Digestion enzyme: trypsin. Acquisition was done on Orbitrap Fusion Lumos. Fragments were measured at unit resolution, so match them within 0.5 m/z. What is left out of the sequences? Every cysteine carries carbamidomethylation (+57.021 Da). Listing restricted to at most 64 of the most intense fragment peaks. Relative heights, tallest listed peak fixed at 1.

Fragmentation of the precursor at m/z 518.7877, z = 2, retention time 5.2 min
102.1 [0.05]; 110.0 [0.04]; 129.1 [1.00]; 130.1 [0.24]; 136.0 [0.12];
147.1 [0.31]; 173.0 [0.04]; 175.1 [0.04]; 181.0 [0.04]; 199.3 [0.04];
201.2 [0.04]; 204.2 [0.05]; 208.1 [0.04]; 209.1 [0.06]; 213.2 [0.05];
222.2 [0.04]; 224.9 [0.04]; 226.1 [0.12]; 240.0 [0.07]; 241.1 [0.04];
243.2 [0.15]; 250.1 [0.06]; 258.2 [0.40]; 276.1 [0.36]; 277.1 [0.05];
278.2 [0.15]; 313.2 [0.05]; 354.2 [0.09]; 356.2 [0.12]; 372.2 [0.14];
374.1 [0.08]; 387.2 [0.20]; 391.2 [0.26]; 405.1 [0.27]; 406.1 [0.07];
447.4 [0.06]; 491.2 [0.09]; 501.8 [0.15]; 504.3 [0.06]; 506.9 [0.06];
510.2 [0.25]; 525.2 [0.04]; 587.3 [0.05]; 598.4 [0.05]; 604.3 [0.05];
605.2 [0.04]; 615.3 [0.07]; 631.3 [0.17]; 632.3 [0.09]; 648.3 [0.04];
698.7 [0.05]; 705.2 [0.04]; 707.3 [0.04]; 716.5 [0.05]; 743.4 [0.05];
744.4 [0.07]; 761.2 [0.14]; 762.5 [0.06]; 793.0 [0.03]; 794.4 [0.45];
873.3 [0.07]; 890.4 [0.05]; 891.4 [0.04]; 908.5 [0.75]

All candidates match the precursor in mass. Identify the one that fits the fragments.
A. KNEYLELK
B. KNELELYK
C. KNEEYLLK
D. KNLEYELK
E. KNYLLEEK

Option E.

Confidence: firm
Labelled peaks:
y1-H2O: 129.1
imm(Y): 136.0
y1: 147.1
b2-NH3: 226.1
b2: 243.2
y2-H2O: 258.2
y2: 276.1
y3-H2O: 387.2
y3: 405.1
b3: 406.1
a4: 491.2
b5-NH3: 615.3
y5: 631.3
b6-H2O: 743.4
b6-NH3: 744.4
y6: 794.4
b7-NH3: 873.3
y7: 908.5